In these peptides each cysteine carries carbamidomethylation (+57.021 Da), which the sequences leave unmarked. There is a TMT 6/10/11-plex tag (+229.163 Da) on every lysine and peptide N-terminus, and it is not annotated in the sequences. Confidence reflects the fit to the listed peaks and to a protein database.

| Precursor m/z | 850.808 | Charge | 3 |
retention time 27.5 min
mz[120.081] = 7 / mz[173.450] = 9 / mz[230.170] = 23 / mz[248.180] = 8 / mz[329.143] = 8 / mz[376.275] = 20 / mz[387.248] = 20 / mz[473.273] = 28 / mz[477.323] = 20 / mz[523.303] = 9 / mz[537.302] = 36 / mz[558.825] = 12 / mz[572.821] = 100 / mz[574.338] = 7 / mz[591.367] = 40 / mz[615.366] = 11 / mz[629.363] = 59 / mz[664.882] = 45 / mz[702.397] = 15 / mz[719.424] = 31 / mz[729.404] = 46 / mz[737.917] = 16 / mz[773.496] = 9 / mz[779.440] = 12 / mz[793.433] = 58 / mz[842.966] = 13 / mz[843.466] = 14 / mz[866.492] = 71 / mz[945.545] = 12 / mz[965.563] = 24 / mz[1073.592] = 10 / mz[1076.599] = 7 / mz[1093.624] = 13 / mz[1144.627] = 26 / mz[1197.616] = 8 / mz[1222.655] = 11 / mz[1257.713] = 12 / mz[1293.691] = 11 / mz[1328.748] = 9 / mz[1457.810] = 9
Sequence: KADGN[+0.9840]GAAIAEQVFQNTK 98%
PTMs: deamidation on N5; Elemental formula: C103[13C]12H187N26[15N]3O35; Calculated mass: 2549.4058 Da; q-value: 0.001; Protein: Guanosine deaminase (GSDA, Q94BU8); Protein positions: 162-179; Taxon: Arabidopsis thaliana; Neutral mass: 2549.402 Da
Ion assignments: 376.275 y(1) | 477.323 y(2) | 591.367 y(3) | 719.424 y(4) | 866.492 y(5) | 965.563 y(6) | 1093.624 y(7) | 1222.655 y(8) | 1293.691 y(9) | 773.496 b(3) | 387.248 b(3)++ | 945.545 b(5) | 473.273 b(5)++ | 1073.592 b(7) | 537.302 b(7)++ | 1144.627 b(8) | 572.821 b(8)++ | 1257.713 b(9) | 629.363 b(9)++ | 1328.748 b(10) | 664.882 b(10)++ | 1457.810 b(11) | 729.404 b(11)++ | 793.433 b(12)++ | 842.966 b(13)++ | 574.338 y(3)-NH3 | 702.397 y(4)-NH3 | 1076.599 y(7)-NH3 | 329.143 int. AEQ | 120.081 Imm-F | 230.170 cleaved tag | 843.466 b(13)++ isotope

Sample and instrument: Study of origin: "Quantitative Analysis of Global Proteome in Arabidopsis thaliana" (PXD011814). Sample from Arabidopsis thaliana. Sample details: material: seedling. Enzyme used for proteolysis: trypsin. Acquired on Q Exactive with HCD.